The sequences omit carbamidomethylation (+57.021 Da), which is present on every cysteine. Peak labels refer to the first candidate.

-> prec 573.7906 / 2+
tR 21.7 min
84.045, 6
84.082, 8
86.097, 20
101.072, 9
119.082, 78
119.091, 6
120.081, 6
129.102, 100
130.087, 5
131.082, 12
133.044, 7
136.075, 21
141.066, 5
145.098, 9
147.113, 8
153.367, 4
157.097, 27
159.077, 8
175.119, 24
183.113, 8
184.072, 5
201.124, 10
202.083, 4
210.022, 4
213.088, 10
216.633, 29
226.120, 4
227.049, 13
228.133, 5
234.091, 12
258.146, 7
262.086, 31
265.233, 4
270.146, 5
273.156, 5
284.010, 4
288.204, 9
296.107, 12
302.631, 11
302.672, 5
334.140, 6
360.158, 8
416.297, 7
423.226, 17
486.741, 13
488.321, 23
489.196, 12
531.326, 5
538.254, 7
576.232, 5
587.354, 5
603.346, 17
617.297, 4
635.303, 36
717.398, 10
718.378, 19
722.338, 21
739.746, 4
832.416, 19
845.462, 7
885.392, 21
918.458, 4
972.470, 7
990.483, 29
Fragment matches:
86.10,imm(L/I)
129.10,a2
157.10,b2
175.12,y1
258.15,VGT internal
288.20,y2
486.74,y9-H2O²⁺
488.32,y4
603.35,y5
718.38,y6
832.42,y7
972.47,b10
990.48,y9
Ranking:
#1 GVGTNDDSLIR (99%)
Mods: none
Calculated mass: 1145.5677 Da
Error: -0.9 ppm
Bond coverage: 7 of 10
Taxon: Echinococcus multilocularis
Neutral mass: 1145.567 Da
Apparently also in the isolation window: TCYSPDFEK [z=2] - y1 147.11, b2 262.09, y3 423.23, y4 538.25, y5 635.30, y6 722.34

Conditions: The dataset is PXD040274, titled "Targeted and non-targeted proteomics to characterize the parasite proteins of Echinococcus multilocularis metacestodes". Organism(s): Echinococcus multilocularis. Conditions of this sample: material: metacestode vesicle tissue; method: nanoLC C18, Q Exactive, data-dependent label-free. Digested with trypsin. Fragmentation | HCD.